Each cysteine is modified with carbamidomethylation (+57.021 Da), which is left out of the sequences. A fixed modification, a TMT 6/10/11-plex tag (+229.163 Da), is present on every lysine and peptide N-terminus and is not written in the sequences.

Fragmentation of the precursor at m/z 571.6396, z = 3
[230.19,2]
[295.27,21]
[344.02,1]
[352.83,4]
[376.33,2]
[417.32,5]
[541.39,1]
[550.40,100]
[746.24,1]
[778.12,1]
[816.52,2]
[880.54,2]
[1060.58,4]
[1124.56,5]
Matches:
1. M[Oxidation]VQFEEN[Deamidated]GRK - fairly high, 90%
Bonds covered: 4 of 9; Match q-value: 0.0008; Protein: T-complex protein 1 subunit gamma (CCT3, P49368); Residues: 182-191; Measured neutral mass: 1711.897 Da; Order not shown by the fragments: M1-E5, G8-R9
Labelled peaks: y3^2 (295.27), y4^2 (352.83), y1 (376.33), y5^2 (417.32), b5 (880.54), b7 (1124.56)

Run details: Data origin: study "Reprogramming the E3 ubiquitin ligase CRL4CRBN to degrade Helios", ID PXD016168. Sample source (organism): Homo sapiens. Recorded for this sample: run type: fraction series; strain: Jurkat; material: cells; health: T-cell acute lymphoblastic leukemia cell line; time: 4 hours; tmt channels: vehicle (DMSO) x3, ALV1 1 µM, ALV2 1 µM; fraction: 16. The peptides come from proteins digested with trypsin. Fragmentation: CID; instrument: Orbitrap Fusion Lumos. Fragment tolerance: 0.5 m/z.